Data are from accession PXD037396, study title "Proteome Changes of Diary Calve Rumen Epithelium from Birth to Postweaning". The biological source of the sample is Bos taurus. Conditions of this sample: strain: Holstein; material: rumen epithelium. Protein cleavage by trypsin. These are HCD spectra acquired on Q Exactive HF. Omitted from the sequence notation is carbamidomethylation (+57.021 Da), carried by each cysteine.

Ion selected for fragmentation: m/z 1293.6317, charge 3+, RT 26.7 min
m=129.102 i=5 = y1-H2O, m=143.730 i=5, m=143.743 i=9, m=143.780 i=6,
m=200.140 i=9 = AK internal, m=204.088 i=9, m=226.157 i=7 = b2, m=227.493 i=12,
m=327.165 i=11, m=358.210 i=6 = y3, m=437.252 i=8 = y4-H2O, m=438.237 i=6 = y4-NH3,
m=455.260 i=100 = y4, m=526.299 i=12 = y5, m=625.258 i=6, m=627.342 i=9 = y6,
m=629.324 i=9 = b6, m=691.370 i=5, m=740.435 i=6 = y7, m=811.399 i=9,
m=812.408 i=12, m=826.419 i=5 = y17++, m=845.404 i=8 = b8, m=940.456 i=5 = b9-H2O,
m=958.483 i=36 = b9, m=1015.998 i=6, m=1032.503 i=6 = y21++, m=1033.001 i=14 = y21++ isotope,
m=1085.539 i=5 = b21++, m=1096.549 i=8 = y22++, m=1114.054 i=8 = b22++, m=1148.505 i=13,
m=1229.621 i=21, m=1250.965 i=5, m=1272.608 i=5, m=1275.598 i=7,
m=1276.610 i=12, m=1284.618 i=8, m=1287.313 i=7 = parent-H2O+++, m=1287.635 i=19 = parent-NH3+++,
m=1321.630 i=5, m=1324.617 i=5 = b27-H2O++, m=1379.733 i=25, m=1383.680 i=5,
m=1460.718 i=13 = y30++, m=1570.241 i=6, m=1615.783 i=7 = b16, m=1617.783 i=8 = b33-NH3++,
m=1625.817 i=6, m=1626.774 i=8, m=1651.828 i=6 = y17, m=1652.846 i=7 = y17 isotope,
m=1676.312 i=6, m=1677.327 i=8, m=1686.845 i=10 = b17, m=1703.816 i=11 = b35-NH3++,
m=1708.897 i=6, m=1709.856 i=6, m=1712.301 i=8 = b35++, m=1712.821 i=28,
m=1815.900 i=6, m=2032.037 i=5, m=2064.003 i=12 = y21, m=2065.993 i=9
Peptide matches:
* KPSSQTSELPSETSGVAKPEEGPPTGSVSGNDITAPPNK as its M+1 isotope (55%)
Measured neutral mass: 3877.873 Da (M+1 peak)